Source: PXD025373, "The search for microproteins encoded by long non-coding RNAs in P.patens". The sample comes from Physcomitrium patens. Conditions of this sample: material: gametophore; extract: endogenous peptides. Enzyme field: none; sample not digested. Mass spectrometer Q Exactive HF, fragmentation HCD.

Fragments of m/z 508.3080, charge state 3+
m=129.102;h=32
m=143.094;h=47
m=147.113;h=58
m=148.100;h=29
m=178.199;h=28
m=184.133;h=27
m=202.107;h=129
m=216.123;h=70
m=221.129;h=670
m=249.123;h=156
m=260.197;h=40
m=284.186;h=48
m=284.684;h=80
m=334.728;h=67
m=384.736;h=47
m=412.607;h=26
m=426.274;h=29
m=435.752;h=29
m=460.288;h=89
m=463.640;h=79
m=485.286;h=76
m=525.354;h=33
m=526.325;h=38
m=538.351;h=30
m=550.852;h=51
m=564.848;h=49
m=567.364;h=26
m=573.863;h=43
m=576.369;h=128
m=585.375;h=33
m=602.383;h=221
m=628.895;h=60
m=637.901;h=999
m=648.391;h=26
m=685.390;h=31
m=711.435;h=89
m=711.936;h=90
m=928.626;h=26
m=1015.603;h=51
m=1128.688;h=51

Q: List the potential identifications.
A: TFAGAFTKRGLLLK - very high, 99%

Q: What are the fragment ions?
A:
129.102: y1-H2O
147.113: y1
221.129: a2
249.123: b2
260.197: y2
538.351: y9(2+)
602.383: y11(2+)
628.895: y12-H2O(2+)
637.901: y12(2+)
711.435: y13(2+)
711.936: y13(2+)+i
928.626: y8

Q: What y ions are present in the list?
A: y1, y2, y8, y9, y11, y12 and y13.

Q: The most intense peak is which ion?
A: That's y12(2+) at m/z 637.901, in other words the last 12 residues (AGAFTKRGLLLK), charge 2+.

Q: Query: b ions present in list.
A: b2.